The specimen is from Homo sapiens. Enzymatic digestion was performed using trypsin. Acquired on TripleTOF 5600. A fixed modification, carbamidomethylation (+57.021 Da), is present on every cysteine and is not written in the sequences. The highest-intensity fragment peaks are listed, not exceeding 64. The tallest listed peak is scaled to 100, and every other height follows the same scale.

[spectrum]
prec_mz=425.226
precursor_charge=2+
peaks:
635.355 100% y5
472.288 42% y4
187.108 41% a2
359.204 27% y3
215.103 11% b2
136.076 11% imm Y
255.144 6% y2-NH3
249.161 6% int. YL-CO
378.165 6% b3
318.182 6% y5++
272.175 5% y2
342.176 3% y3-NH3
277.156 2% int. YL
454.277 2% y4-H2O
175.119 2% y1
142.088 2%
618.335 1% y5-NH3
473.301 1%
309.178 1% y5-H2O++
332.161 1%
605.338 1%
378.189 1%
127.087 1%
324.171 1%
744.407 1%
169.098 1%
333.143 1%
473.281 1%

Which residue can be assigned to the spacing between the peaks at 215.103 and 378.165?
The gap equals 163.062 and corresponds to tyrosine (Y), which has a residue mass of 163.063.

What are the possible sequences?
DVYLSPR (99%)

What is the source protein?
RNA-binding motif protein, X chromosome (RBMX, P38159), residues 204 to 210; number of other genes with the same peptide: 1.

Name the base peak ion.
m/z 635.355 is assigned as y5, that is, the last 5 residues (YLSPR), charge 1+.

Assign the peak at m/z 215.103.
The peak at m/z 215.103 belongs to b2, i.e. the first 2 residues (DV), charge 1+.

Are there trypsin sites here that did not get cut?
No missed cleavages.